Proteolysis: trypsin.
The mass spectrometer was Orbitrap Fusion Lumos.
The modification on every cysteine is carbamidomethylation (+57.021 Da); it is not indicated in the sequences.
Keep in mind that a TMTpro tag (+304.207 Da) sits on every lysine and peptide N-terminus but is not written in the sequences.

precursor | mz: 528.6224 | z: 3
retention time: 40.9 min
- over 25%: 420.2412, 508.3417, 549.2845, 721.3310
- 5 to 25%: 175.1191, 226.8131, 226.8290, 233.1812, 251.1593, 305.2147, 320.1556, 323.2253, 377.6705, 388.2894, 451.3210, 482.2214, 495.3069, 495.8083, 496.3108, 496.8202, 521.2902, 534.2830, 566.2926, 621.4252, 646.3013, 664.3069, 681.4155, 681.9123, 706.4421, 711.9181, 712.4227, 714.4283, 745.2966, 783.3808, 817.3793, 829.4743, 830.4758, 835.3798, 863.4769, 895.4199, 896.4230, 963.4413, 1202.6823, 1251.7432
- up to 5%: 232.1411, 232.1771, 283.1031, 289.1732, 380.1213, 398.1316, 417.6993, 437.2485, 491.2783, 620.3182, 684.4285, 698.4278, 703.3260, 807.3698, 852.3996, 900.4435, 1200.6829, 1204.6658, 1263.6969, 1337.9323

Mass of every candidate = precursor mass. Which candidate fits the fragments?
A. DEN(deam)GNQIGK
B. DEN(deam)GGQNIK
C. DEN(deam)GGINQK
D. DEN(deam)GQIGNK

It is A, DEN(deam)GNQIGK.

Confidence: 99%
Labelled peaks:
y1 451.3210
y2 508.3417
y3 621.4252
b1 420.2412
b2 549.2845
b3 664.3069
b4 721.3310
b5 835.3798
b6 963.4413
b3-H2O 646.3013
b4-H2O 703.3260
a2 521.2902
intact tag 305.2147